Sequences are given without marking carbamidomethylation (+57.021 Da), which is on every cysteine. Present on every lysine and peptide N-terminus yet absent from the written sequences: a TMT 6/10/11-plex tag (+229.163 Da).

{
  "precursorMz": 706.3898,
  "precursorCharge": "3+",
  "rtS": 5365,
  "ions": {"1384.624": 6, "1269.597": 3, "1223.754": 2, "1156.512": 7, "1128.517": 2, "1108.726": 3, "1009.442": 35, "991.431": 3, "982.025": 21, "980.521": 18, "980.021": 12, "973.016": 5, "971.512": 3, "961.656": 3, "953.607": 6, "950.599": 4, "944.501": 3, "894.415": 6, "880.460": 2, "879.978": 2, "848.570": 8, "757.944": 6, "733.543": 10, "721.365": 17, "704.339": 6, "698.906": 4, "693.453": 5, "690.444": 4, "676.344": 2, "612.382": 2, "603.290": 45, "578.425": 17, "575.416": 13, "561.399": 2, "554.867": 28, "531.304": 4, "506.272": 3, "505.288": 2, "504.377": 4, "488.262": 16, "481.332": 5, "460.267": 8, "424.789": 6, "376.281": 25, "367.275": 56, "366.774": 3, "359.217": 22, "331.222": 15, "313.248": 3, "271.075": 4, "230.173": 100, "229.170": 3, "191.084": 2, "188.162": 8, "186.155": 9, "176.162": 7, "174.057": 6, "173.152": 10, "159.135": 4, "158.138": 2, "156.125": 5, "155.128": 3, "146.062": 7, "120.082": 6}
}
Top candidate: EEDTW[Trp->Kynurenin]DFIDKK [fairly confident, 90%]
Modified residues: oxidation to kynurenine on W5
Precursor mass error: +8.4 ppm
Backbone bonds with an ion: 10 of 10
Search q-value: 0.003
Order taken from the database: none
Annotated peaks: 120.082 (imm F), 230.173 (whole tag), 331.222 (a1), 359.217 (b1), 367.275 (y2++), 376.281 (y1), 424.789 (y3++), 460.267 (a2), 481.332 (y4++), 488.262 (b2), 554.867 (y5++), 603.290 (b3), 612.382 (y6++), 676.344 (a4), 698.906 (y7-NH3++), 704.339 (b4), 733.543 (y2), 757.944 (y8++), 848.570 (y3), 879.978 (y10++), 894.415 (b5), 961.656 (y4), 991.431 (b6-H2O), 1009.442 (b6), 1108.726 (y5), 1128.517 (a7), 1156.512 (b7), 1223.754 (y6), 1269.597 (b8), 1384.624 (b9)

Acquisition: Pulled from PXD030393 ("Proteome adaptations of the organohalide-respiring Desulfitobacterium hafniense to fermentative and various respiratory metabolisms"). Sampled organism(s): Desulfitobacterium hafniense DCB-2. Protease: trypsin. Instrument: Orbitrap Fusion Lumos; fragmentation: HCD.